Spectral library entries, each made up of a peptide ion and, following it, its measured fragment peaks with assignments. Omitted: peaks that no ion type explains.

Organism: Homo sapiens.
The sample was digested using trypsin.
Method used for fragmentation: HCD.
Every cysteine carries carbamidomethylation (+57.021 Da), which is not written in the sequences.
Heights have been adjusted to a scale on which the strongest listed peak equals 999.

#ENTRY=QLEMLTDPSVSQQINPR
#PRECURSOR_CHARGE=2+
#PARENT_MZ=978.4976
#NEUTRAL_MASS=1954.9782
m/e & Rel. Int. & Annotation \\
101.072 & 21 & a1 \\
102.056 & 23 & immonium E \\
104.054 & 87 & immonium M \\
175.120 & 100 & y1 \\
185.093 & 16 & internal PS \\
197.129 & 102 & internal LT-H2O \\
214.155 & 130 & a2 \\
215.139 & 64 & internal LT \\
224.140 & 55 & b2-H2O \\
225.124 & 66 & b2-NH3 \\
242.150 & 190 & b2 \\
243.134 & 45 & internal LE \\
261.091 & 51 & internal EM \\
272.173 & 166 & y2 \\
325.187 & 16 & internal INP \\
353.183 & 69 & b3-H2O \\
354.166 & 172 & b3-NH3 \\
371.193 & 241 & b3 \\
374.174 & 44 & internal LEM \\
386.215 & 98 & y3 \\
484.224 & 54 & b4-H2O \\
485.207 & 126 & b4-NH3 \\
499.300 & 22 & y4 \\
502.235 & 86 & b4 \\
563.306 & 45 & y10++ \\
587.322 & 24 & a5 \\
597.309 & 21 & b5-H2O \\
598.294 & 61 & b5-NH3 \\
615.318 & 20 & b5 \\
627.360 & 57 & y5 \\
698.358 & 25 & b6-H2O \\
813.381 & 98 & b7-H2O \\
831.392 & 26 & b7 \\
842.447 & 199 & y7 \\
941.513 & 25 & y8 \\
969.493 & 108 & prec-H2O++ \\
1028.550 & 50 & y9 \\
1125.603 & 999 & y10 \\
1240.630 & 217 & y11 \\
1324.662 & 22 & y12-NH3 \\
1341.678 & 341 & y12 \\
1454.758 & 134 & y13 \\
1585.797 & 82 & y14 \\
1714.840 & 25 & y15 \\
1715.858 & 41 & y15 isotope \\
Assignment confidence: almost certain

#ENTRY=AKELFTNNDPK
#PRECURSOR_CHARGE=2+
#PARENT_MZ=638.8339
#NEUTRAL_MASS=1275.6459
m/e & Rel. Int. & Annotation \\
120.082 & 65 & immonium F \\
129.103 & 999 & y1-H2O \\
130.087 & 69 & y1-NH3 \\
147.113 & 140 & y1 \\
183.113 & 27 & b2-NH3 \\
200.140 & 197 & b2 \\
215.139 & 27 & internal EL-CO \\
226.157 & 135 & y2-H2O \\
243.135 & 25 & internal EL \\
244.167 & 644 & y2 \\
311.173 & 67 & b3-H2O \\
329.184 & 118 & b3 \\
344.124 & 40 & internal NND \\
390.204 & 15 & internal ELF \\
442.267 & 49 & b4 \\
445.170 & 58 & internal TNND \\
473.237 & 29 & y4 \\
587.281 & 54 & y5 \\
630.323 & 25 & prec-NH3++ \\
688.328 & 147 & y6 \\
835.396 & 204 & y7 \\
948.480 & 171 & y8 \\
1015.482 & 19 & b9-H2O \\
1033.488 & 111 & b9 \\
1077.523 & 188 & y9 \\
Assignment confidence: almost certain

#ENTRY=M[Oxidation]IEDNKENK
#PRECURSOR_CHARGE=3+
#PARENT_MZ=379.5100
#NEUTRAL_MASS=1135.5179
m/e & Rel. Int. & Annotation \\
129.103 & 534 & y1-H2O \\
130.087 & 161 & y1-NH3 \\
147.113 & 221 & y1 \\
197.130 & 56 & b2-CH4SO \\
233.132 & 530 & a2 \\
243.148 & 99 & y2-H2O \\
244.095 & 22 & internal EN \\
244.129 & 84 & y2-NH3 \\
251.139 & 27 & y4-NH3++ \\
259.651 & 21 & y4++ \\
261.128 & 142 & b2 \\
261.157 & 473 & y2 \\
308.159 & 253 & y5-NH3++ \\
316.673 & 772 & y5++ \\
326.173 & 54 & b3-CH4SO \\
358.182 & 298 & prec-CH4SO+++ \\
372.189 & 493 & y3-H2O \\
374.186 & 63 & y6++ \\
390.203 & 313 & y3 \\
429.702 & 238 & y7-H2O++ \\
438.707 & 158 & y7++ \\
441.199 & 999 & b4-CH4SO \\
495.253 & 74 & y8++ \\
505.197 & 108 & b4 \\
518.293 & 158 & y4 \\
555.243 & 47 & b5-CH4SO \\
632.341 & 26 & y5 \\
729.355 & 47 & y6-H2O \\
747.361 & 25 & y6 \\
858.401 & 23 & y7-H2O \\
Assignment confidence: highly likely

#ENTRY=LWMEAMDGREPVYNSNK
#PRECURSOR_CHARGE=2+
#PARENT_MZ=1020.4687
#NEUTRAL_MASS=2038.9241
m/e & Rel. Int. & Annotation \\
129.102 & 544 & y1-H2O \\
130.086 & 71 & y1-NH3 \\
136.076 & 358 & immonium Y \\
147.113 & 280 & y1 \\
159.092 & 163 & immonium W \\
244.129 & 52 & y2-NH3 \\
261.090 & 85 & internal ME \\
261.155 & 288 & y2 \\
272.176 & 478 & a2 \\
300.171 & 999 & b2 \\
332.126 & 79 & internal MEA \\
348.188 & 334 & y3 \\
431.209 & 63 & b3 \\
445.202 & 64 & y4-NH3 \\
462.230 & 264 & y4 \\
560.256 & 72 & b4 \\
625.296 & 340 & y5 \\
631.288 & 90 & b5 \\
740.846 & 67 & y13++ \\
821.415 & 217 & y7 \\
870.886 & 229 & y15++ \\
963.926 & 247 & y16++ \\
1011.463 & 60 & prec-H2O++ \\
1011.964 & 331 & prec-NH3++ \\
1090.480 & 80 & b9 \\
1163.585 & 347 & y10 \\
1191.528 & 58 & a10 \\
1219.525 & 263 & b10 \\
1261.569 & 83 & y11-NH3 \\
1278.607 & 197 & y11 \\
1387.643 & 95 & a12 \\
1409.641 & 85 & y12 \\
1415.640 & 165 & b12 \\
1416.643 & 199 & b12 isotope \\
1480.683 & 96 & y13 \\
1578.698 & 104 & b13 \\
1592.694 & 54 & y14-NH3 \\
1609.724 & 100 & y14 \\
1692.743 & 98 & b14 \\
1740.767 & 170 & y15 \\
Assignment confidence: almost certain